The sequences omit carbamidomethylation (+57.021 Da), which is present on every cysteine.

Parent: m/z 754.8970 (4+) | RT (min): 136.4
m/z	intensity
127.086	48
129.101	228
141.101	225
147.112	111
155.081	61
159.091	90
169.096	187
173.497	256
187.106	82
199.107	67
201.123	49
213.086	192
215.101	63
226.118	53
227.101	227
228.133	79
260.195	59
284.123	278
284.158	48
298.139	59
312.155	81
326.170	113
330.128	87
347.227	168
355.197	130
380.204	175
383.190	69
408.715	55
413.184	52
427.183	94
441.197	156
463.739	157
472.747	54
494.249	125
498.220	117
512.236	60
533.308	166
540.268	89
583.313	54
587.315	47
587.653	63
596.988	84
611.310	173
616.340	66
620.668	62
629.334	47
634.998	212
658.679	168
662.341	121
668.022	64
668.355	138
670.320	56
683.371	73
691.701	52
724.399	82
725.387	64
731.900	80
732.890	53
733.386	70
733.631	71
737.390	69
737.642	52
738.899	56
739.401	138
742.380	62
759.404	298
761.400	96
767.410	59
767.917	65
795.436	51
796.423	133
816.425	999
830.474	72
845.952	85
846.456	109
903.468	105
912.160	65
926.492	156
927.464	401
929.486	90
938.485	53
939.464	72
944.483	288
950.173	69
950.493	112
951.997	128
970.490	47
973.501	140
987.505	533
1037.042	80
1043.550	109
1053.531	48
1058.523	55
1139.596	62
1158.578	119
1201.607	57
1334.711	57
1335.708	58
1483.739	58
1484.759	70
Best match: APDVDIKGPNVDIKAPEVDVQGPEWSLK
ID confidence: firm
Could also be: none
Formula: C135H214N34O44; Matched intensity: 71%; Cleavages seen: 21 of 27; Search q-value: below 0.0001; Protein: AHNAK nucleoprotein (Ahnak, E9Q616); Protein positions: 1097-1124; Taxon: Mus musculus; Measured neutral mass: 3015.559 Da; Residues whose order the peaks leave open: A1-P2, P9-I13, P16-E17
Peak annotations:
816.425,y7
987.505,b19++
927.464,y8-NH3
759.404,y6
944.483,y8
284.123,b3
129.101,y1-H2O
227.101,internal-PE
141.101,a2
213.086,internal-PD
169.096,b2
380.204,y6++
611.310,b6
658.679,b19+++
347.227,y3
533.308,y4
463.739,y8-H2O++
441.197,internal-PEVD
739.401,b7
796.423,b8
355.197,a4
662.341,y5
1158.578,y10
498.220,b5
326.170,internal-PEV
147.112,y1
1043.550,y9
427.183,internal-PDVD
159.091,imm(W)
540.268,internal-PDVDI
330.128,internal-DVD
187.106,internal-DV-CO
312.155,internal-PDV
731.900,b14++
1037.042,b20++
228.133,internal-VQ
950.173,y26+++
383.190,b4
199.107,internal-PE-CO
767.917,b15++ 13C
587.653,b17+++ 13C
215.101,internal-DV
1139.596,y21++
742.380,y13++
155.081,internal-GP
767.410,b15++
260.195,y2
298.139,internal-APE
1335.708,b13 13C
1483.739,y13
1334.711,b13
408.715,y7++
583.313,a6
472.747,y8++
691.701,b20+++
413.184,internal-PEW
201.123,internal-SL
127.086,internal-GP-CO
1053.531,y19-H2O++
629.334,y11++
587.315,b17+++

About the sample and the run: Species of origin: Mus musculus. Proteins were proteolysed with trypsin. These are HCD spectra acquired on Orbitrap Fusion Lumos.